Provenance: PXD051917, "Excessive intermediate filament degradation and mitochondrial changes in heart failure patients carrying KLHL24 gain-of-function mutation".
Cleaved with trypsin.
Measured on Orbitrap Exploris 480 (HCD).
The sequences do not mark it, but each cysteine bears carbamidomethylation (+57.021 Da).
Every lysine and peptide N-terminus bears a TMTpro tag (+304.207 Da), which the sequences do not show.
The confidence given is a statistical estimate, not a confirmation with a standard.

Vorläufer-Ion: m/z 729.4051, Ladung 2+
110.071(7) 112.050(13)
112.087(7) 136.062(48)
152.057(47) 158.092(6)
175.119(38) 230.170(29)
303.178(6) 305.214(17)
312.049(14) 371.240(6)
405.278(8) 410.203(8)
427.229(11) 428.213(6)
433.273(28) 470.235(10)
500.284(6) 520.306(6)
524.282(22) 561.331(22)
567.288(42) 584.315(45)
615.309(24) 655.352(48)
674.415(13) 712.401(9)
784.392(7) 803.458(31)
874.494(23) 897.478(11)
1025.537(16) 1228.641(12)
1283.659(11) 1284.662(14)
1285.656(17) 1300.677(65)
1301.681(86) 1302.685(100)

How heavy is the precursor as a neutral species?
By the relation M = (m/z − 1.00728) × 2, M is 1456.796 Da.

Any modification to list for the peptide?
No reportable modification.

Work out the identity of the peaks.
175.119  y_1 +R
303.178  y_2 +Q
584.315  y_5 +PPS
655.352  y_6 +A
784.392  y_7 +E
897.478  y_8 +L
1025.537  y_9 +Q
433.273  b_1 +Q
561.331  b_2 +Q
674.415  b_3 +L
803.458  b_4 +E
874.494  b_5 +A
158.092  y_1-NH3
470.235  y_4-NH3
567.288  y_5-NH3
405.278  a_1
410.203  PPSQ internal
112.087  imm(R-NH3)
305.214  tag ion

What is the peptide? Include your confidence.
QQLEAPPSQR (99%)

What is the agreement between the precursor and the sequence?
Calc. m/z 729.4052, error -0.2 ppm.

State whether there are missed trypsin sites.
There are none.